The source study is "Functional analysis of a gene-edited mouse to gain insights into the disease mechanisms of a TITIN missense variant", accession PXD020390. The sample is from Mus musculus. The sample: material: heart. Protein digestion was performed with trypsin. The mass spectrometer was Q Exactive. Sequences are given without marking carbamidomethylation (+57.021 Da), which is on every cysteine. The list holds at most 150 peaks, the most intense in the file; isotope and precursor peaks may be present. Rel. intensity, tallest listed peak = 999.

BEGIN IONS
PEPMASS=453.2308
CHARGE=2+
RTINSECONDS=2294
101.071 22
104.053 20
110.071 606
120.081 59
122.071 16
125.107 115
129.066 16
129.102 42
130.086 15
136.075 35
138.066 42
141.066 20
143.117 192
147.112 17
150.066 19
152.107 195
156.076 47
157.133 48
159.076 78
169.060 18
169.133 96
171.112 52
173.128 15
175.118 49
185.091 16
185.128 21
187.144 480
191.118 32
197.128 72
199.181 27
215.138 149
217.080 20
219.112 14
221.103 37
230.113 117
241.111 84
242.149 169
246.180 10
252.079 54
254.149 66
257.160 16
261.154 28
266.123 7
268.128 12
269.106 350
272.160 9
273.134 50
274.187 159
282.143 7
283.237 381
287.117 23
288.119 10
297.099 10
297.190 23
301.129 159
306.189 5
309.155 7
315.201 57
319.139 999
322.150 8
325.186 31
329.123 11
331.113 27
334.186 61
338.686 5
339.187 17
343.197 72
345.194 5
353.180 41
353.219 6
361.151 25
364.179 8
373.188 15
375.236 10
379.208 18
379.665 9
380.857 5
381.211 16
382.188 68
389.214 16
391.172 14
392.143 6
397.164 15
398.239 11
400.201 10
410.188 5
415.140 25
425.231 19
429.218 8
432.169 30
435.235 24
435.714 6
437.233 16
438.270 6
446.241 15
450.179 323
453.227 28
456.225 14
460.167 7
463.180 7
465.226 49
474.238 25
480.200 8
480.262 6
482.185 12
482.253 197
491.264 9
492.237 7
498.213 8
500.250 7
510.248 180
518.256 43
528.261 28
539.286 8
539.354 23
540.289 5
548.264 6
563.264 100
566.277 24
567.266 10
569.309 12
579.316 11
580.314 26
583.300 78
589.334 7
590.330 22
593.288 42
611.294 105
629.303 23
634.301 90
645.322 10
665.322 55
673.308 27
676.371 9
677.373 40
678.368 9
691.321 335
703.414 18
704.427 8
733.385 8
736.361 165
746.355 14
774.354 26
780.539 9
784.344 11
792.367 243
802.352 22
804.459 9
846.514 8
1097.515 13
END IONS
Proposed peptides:
- LTGAIMHY (confidence 99%)
Mods: none; Calculated monoisotopic mass: 904.4477 Da; Precursor mass error: -0.7 ppm; Bond coverage: 6 of 7; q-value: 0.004; Source protein: Myosin-6 (Myh6, Q02566); Observed mass: 904.447 Da; Termini: one end was not made by the enzyme; Order not fixed by the main ion series: H7-Y8
Interpreted peaks: int(GA-CO) = 101.07, imm M = 104.05, imm H = 110.07, int(GA) = 129.07, imm Y = 136.08, int(TG-H2O) = 141.07, int(AI-CO) = 157.13, int(TG) = 159.08, int(AI) = 185.13, a2+ = 187.14, b2-H2O+ = 197.13, b2+ = 215.14, int(TGA) = 230.11, int(MH-CO) = 241.11, int(GAI) = 242.15, b3-H2O+ = 254.15, int(MH) = 269.11, b3+ = 272.16, y2-H2O+ = 301.13, a4+ = 315.20, y2+ = 319.14, b4-H2O+ = 325.19, b4+ = 343.20, int(GAIM) = 373.19, int(IMH) = 382.19, y3-H2O+ = 432.17, b5-H2O+ = 438.27, y3+ = 450.18, parent++ = 453.23, y4+ = 563.26, b6-H2O+ = 569.31, y5+ = 634.30, y6+ = 691.32, y7-H2O+ = 774.35, y7+ = 792.37